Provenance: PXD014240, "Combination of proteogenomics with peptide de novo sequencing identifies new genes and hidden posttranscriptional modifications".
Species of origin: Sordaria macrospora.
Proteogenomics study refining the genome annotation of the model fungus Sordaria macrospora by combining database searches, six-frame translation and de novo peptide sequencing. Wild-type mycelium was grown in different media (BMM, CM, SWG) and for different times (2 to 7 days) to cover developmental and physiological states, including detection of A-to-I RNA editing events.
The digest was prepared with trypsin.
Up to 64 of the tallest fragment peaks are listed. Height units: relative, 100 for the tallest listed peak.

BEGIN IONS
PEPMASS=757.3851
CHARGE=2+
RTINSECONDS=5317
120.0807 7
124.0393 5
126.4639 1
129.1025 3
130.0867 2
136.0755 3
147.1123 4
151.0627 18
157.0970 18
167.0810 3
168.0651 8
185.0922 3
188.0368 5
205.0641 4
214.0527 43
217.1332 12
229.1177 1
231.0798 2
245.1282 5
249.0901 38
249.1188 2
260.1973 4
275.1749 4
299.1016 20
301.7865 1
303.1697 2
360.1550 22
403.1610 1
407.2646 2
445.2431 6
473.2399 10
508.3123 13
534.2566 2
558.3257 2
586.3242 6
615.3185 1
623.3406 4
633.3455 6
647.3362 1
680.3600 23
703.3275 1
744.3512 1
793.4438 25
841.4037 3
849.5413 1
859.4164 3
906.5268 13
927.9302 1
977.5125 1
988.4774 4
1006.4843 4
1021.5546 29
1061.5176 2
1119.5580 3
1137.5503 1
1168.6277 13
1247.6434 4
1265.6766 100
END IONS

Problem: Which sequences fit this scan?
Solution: TM[Oxidation]PFDILGDTFLK (prob. 0.99)

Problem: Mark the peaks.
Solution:
1265.6766: y11
249.0901: b2
1021.5546: y9
793.4438: y7
680.3600: y6
360.1550: internal PFD
1168.6277: y10
906.5268: y8
508.3123: y4
217.1332: internal PF-CO
473.2399: internal PFDI
120.0807: immonium F
633.3455: y11(2+)
586.3242: internal PFDIL
245.1282: internal PF
147.1123: y1
260.1973: y2
623.3406: y5
129.1025: y1-H2O
185.0922: b2-CH4SO
407.2646: y3
130.0867: y1-NH3
231.0798: b2-H2O
229.1177: internal DI

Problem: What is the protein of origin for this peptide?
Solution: Peptidase A1 domain-containing protein (SMACR_07843, A0A8S8ZLD4), residues 415 to 427.

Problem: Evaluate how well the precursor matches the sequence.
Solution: Theoretical m/z = 757.3840, thus error = +1.5 ppm.

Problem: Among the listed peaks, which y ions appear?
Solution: y1, y2, y3, y4, y5, y6, y7, y8, y9, y10 and y11.